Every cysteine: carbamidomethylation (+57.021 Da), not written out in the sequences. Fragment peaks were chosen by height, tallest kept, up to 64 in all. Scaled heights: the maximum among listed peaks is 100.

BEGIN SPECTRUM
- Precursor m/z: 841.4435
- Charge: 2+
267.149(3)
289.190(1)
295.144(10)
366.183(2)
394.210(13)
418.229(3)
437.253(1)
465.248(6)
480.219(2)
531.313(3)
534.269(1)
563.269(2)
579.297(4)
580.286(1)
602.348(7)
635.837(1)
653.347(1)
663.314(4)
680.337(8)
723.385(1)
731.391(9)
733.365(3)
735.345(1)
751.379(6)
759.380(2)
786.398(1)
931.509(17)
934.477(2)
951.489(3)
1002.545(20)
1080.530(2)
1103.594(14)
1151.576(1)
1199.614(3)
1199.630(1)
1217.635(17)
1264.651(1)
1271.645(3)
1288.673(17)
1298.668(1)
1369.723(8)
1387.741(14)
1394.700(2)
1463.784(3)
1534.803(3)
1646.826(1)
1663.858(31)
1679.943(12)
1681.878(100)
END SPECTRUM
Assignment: FFVANTAK[Lactyl]EALEAAK
Confidence: medium, 75%
Measured neutral mass: 1680.872 Da
Fragment matches:
289.190,y3
418.229,y4
531.313,y5
602.348,y6
731.391,y7
931.509,y8
1002.545,y9
1103.594,y10
1217.635,y11
1288.673,y12
1387.741,y13
1534.803,y14
295.144,b2
394.210,b3
465.248,b4
579.297,b5
680.337,b6
751.379,b7
951.489,b8
1080.530,b9
1151.576,b10
1264.651,b11
1199.630,y11-18
1271.645,y12-17
635.837,y12-18^2
1369.723,y13-18
663.314,b6-17
733.365,b7-18
934.477,b8-17
759.380,b14-18^2
267.149,a2
437.253,a4
723.385,a7
1681.878,precursor

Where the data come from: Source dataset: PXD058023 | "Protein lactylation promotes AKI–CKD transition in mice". The sample comes from Mus musculus. Recorded for this sample: material: kidney. Enzyme used for proteolysis: trypsin. MS instrument: timsTOF Pro. The peak lists were processed by MaxQuant, which moves fragments of known charge to their 1+ m/z.